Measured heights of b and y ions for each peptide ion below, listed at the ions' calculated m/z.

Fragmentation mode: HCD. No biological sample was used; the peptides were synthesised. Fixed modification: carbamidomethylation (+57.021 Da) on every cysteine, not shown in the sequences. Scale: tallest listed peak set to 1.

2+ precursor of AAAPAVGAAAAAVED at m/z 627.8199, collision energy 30
x=134.045; i=0.318; annotation=y(1)
x=143.081; i=0.364; annotation=b(2)
x=214.119; i=0.386; annotation=b(3)
x=263.087; i=0.682; annotation=y(2)
x=311.171; i=0.159; annotation=b(4)
x=362.156; i=0.182; annotation=y(3)
x=382.208; i=0.227; annotation=b(5)
x=433.193; i=0.045; annotation=y(4)
x=481.277; i=0.295; annotation=b(6)
x=504.230; i=0.045; annotation=y(5)
x=538.298; i=0.432; annotation=b(7)
x=575.267; i=0.068; annotation=y(6)
x=609.336; i=0.659; annotation=b(8)
x=680.373; i=1.000; annotation=b(9)
x=751.410; i=0.614; annotation=b(10)
x=774.363; i=0.023; annotation=y(9)
x=822.447; i=0.545; annotation=b(11)
x=893.484; i=0.545; annotation=b(12)
x=992.552; i=0.091; annotation=b(13)
x=1041.521; i=0.068; annotation=y(12)

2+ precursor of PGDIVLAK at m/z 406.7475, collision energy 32
x=147.113; i=0.750; annotation=y(1)
x=155.081; i=0.230; annotation=b(2)
x=218.150; i=0.720; annotation=y(2)
x=270.108; i=1.000; annotation=b(3)
x=331.234; i=0.570; annotation=y(3)
x=358.221; i=0.010; annotation=y(7)²⁺
x=383.193; i=0.760; annotation=b(4)
x=430.302; i=0.230; annotation=y(4)
x=482.261; i=0.540; annotation=b(5)
x=543.386; i=0.170; annotation=y(5)
x=595.345; i=0.090; annotation=b(6)
x=658.413; i=0.180; annotation=y(6)
x=715.435; i=0.800; annotation=y(7)

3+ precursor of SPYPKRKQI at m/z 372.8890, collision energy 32
x=132.102; i=0.040; annotation=y(1)
x=185.092; i=0.110; annotation=b(2)
x=260.160; i=0.010; annotation=y(2)
x=336.729; i=0.030; annotation=y(5)²⁺
x=385.256; i=1.000; annotation=y(6)²⁺
x=388.255; i=0.020; annotation=y(3)
x=466.787; i=0.490; annotation=y(7)²⁺
x=515.314; i=0.090; annotation=y(8)²⁺
x=544.357; i=0.100; annotation=y(4)
x=672.452; i=0.230; annotation=y(5)
x=769.504; i=0.890; annotation=y(6)
x=932.568; i=0.070; annotation=y(7)

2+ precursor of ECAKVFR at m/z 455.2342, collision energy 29
x=175.119; i=0.380; annotation=y(1)
x=275.179; i=0.070; annotation=y(4)²⁺
x=290.081; i=0.210; annotation=b(2)
x=310.698; i=0.120; annotation=y(5)²⁺
x=322.187; i=0.600; annotation=y(2)
x=361.118; i=0.020; annotation=b(3)
x=390.713; i=0.610; annotation=y(6)²⁺
x=421.256; i=0.920; annotation=y(3)
x=549.351; i=0.580; annotation=y(4)
x=588.281; i=0.020; annotation=b(5)
x=620.388; i=1.000; annotation=y(5)
x=780.419; i=0.060; annotation=y(6)